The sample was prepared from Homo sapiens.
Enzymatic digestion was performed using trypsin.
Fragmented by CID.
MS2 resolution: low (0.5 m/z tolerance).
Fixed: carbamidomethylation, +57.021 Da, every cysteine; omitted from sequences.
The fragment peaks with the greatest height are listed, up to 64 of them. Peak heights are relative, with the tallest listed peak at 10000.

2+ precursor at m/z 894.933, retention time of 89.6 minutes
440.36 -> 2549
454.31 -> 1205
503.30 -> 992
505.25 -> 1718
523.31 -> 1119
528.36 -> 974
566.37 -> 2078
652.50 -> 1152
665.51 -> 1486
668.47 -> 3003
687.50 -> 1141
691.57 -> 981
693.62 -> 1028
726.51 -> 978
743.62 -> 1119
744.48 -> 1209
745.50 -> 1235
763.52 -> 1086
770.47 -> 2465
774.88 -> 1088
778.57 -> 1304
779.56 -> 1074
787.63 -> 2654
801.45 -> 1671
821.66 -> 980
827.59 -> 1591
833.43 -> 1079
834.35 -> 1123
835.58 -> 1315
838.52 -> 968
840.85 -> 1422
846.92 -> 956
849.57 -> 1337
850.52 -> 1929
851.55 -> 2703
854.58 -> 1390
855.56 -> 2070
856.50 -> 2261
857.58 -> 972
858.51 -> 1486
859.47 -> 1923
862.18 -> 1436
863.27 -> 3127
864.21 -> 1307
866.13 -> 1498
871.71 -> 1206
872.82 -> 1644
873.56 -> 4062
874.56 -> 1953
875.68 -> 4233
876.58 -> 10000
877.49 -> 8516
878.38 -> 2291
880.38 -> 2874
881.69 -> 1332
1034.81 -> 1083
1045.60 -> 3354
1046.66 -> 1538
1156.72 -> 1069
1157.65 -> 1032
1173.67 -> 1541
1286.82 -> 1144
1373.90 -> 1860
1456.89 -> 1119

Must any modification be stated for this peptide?
The answer is yes: oxidation on M8.

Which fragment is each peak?
873.56,b8-18
1045.60,y8
851.55,y14(2+)
787.63,y13(2+)
874.56,b8-18 13C
1373.90,y11
801.45,y6
1173.67,y9
1046.66,y8 13C
744.48,b7
1286.82,y10
687.50,y11(2+) or y5-17
523.31,y8(2+)
1456.89,b13
503.30,b5
726.51,b7-18

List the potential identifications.
  SQSLSLQM(ox)PPQQDWK | firm

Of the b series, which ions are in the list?
b5, b7 and b13.

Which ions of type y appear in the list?
y6, y8, y9, y10, y11, y13 and y14.

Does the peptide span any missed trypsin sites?
None present.

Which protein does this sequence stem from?
AMP deaminase 3 (AMPD3, Q01432), residues 83 to 97.